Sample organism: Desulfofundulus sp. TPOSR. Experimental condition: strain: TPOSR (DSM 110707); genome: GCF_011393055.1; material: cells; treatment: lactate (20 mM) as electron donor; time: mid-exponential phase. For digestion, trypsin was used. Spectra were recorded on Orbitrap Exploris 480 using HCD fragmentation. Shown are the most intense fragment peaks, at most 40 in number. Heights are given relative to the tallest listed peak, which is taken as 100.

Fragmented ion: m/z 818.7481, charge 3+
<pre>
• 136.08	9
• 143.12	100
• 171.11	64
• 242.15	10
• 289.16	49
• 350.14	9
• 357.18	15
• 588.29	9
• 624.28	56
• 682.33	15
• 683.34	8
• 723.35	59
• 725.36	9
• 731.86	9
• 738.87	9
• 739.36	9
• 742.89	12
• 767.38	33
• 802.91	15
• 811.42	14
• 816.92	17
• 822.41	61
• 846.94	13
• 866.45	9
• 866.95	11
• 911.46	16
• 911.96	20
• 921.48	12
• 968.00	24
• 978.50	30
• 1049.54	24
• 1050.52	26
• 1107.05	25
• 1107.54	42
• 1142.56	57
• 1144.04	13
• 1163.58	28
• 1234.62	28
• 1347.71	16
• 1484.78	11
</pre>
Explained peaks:
y2: 289.16
y5: 624.28
y6: 723.35
y7: 822.41
y8: 921.48
y9: 978.50
y11: 1163.58
y12: 1234.62
y13: 1347.71
y14 2+: 742.89
y15 2+: 811.42
y16 2+: 846.94
y17 2+: 911.46
y18 2+: 968.00
y19 2+: 1049.54
y20 2+: 1107.05
y21 2+: 1142.56
b2: 171.11
b3: 242.15
b4: 357.18
b14 2+: 738.87
b15 2+: 767.38
b16 2+: 816.92
b17 2+: 866.45
a2: 143.12
int. ADY: 350.14
Y immonium: 136.08
b14 2+ isotope: 739.36
b17 2+ isotope: 866.95
y17 2+ isotope: 911.96
Proposed peptides:
#1 AVADYLEAHHLAGQGVVVGYDNR 99%
Molecular formula: C108H164N32O34 | Precursor error: +5.6 ppm | Explained intensity: 84% | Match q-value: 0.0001 | Neutral mass: 2453.222 Da